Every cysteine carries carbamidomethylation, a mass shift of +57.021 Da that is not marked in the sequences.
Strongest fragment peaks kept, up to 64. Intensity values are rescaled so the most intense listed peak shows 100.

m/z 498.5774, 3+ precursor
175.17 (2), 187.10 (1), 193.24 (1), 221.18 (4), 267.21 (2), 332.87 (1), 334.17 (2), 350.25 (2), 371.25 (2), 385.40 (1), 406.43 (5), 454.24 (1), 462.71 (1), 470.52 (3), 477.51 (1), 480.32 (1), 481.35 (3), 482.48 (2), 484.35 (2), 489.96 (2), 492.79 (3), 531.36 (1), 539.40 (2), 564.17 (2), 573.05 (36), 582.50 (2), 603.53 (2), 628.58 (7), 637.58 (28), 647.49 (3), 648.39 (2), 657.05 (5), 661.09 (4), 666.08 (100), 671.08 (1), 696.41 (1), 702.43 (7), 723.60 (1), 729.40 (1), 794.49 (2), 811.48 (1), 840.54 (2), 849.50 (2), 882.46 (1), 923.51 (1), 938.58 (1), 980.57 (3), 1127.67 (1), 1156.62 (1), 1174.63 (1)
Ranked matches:
1) YGEFGEFYIGRR 99%
Modifications: none
Chemical formula: C70H96N18O19
Theoretical neutral mass: 1492.7099 Da
Cleavages seen: 5 of 11
Neutral mass: 1492.710 Da
Residues the ladder does not order: F4-E6, F7-G10
Assigned peaks:
221.18: b2
350.25: b3
406.43: y6^2+
492.79: p-H2O^3+
573.05: y9^2+
582.50: b10^2+
637.58: y10^2+
647.49: y5-NH3
648.39: y5-NH3 M+1
657.05: y11-H2O^2+
666.08: y11^2+
794.49: y6-NH3
980.57: y8-NH3

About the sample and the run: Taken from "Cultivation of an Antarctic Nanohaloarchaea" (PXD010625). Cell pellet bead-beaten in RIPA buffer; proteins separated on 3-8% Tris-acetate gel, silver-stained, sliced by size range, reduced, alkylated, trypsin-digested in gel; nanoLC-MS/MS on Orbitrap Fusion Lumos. Experimental condition: run type: fraction series; organism: Candidatus Nanohaloarchaeum antarcticus with Halorubrum lacusprofundi (enrichment co-culture); material: cells (whole cell protein extract); extract: SDS-PAGE gel slice, in-gel trypsin digest; fraction: gel slice 52-95 kDa. Digestion was done with trypsin. Spectra were acquired on Orbitrap Fusion Lumos. MS2 resolution: low (0.5 m/z tolerance).